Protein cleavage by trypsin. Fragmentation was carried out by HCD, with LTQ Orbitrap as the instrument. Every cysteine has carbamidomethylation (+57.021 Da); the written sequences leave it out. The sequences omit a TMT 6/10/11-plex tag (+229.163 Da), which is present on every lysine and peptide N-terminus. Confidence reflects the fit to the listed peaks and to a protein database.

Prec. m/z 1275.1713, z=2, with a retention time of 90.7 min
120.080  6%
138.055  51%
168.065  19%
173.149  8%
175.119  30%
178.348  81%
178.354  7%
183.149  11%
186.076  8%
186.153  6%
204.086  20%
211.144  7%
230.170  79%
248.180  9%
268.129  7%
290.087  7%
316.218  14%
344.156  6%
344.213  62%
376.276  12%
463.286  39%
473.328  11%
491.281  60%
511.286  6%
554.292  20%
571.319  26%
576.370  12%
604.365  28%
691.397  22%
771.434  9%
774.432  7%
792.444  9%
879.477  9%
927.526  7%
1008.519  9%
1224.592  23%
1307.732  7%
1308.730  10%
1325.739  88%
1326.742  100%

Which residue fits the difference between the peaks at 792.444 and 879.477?
Between the peaks lies a gap of 87.033, matching serine (S), for which the residue mass is 87.032.

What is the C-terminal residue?
Arginine, i.e. R.

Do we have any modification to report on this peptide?
The answer is no.

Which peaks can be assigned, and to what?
{"y1+ +R": 175.119, "y5+": 571.319, "y7+ +SL": 771.434, "y9+ +GV": 927.526, "y13+": 1325.739, "b1+ +N": 344.213, "b2+ +F": 491.281, "b3+ +L": 604.365, "b4+ +S": 691.397, "b5+ +T": 792.444, "b6+ +S": 879.477, "b7+ +E": 1008.519, "b9+ +TD": 1224.592, "y3-NH3+": 344.156, "y5-NH3+": 554.292, "y13-H2O+": 1307.732, "b5-H2O+": 774.432, "a1+": 316.218, "a2+": 463.286, "a3+": 576.370, "int. LP-CO": 183.149, "int. LP": 211.144, "immonium F": 120.080, "cleaved tag": 230.170, "y13-H2O+ isotope": 1308.730, "y13+ isotope": 1326.742}

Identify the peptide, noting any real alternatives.
1. NFLSTSETDPSTLGVSLPIGER, 0.99

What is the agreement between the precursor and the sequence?
Calculation gives m/z 1275.1685, hence an error of +2.2 ppm.

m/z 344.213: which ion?
You are looking at b1+ at m/z 344.213, which corresponds to the first residue (N), charge 1+.

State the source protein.
Centrosome and spindle pole-associated protein 1 (CSPP1, Q1MSJ5, Homo sapiens), residues 147 to 168.

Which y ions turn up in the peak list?
y1, y5, y7, y9 and y13.